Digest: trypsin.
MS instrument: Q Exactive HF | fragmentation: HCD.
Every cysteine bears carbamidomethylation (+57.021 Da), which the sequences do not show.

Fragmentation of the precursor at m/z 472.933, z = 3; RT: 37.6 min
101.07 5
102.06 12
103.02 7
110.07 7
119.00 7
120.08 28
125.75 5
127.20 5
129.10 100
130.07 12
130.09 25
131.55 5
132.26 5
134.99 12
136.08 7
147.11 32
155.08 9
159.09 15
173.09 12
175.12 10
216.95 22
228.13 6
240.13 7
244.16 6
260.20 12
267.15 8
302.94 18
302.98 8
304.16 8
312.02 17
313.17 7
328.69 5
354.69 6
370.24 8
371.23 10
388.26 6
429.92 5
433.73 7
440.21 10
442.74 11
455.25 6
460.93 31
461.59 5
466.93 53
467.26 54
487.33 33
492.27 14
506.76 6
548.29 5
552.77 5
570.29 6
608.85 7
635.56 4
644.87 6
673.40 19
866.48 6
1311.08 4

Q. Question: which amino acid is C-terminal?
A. The residue is lysine (K).

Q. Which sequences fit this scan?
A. EAKEKGTWVQLK [firm, 99%]

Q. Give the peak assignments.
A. 101.07 imm(Q) | 102.06 a(1) | 129.10 y(1)-H2O | 130.09 y(1)-NH3 | 147.11 y(1) | 159.09 imm(W) | 173.09 a(2) | 228.13 VQ internal | 244.16 y(4)++ | 260.20 y(2) | 313.17 b(6)-H2O++ | 328.69 y(5)-NH3++ | 370.24 y(3)-H2O | 371.23 y(3)-NH3 | 388.26 y(3) | 429.92 y(11)+++ | 440.21 b(4)-H2O | 466.93 precursor-H2O+++ | 467.26 precursor-NH3+++ | 487.33 y(4) | 506.76 b(9)-NH3++ | 570.29 b(10)-H2O++ | 608.85 y(10)++ | 673.40 y(5)